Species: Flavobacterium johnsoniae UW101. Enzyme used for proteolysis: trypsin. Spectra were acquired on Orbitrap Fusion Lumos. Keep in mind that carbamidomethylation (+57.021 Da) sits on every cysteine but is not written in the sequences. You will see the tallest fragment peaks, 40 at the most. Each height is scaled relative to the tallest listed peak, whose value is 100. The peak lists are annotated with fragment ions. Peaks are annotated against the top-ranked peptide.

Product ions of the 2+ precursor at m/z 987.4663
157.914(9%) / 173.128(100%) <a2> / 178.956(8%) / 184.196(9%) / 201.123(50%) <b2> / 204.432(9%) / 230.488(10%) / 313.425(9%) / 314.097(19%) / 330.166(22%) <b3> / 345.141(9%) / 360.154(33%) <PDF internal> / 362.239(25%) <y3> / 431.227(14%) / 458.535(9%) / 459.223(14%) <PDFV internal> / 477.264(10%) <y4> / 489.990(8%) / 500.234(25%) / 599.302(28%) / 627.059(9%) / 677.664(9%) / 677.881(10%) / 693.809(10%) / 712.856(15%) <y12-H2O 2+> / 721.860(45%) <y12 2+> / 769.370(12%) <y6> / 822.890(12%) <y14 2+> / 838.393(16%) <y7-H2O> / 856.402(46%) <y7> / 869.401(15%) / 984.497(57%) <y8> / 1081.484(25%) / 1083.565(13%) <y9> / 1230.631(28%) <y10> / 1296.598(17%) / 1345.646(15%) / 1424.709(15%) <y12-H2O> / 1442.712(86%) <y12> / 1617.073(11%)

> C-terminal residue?
K = lysine.

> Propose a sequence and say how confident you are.
SLESDPDFVKSYEDSKK
Confidence in the match: 0.99
Other candidates: -

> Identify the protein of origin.
cytochrome-c oxidase (Fjoh_2537, A5FGW0), residues 674 to 690.

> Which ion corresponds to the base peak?
The peak at m/z 173.128 comes from a2, that is, the first 2 residues (SL), charge 1+, minus CO.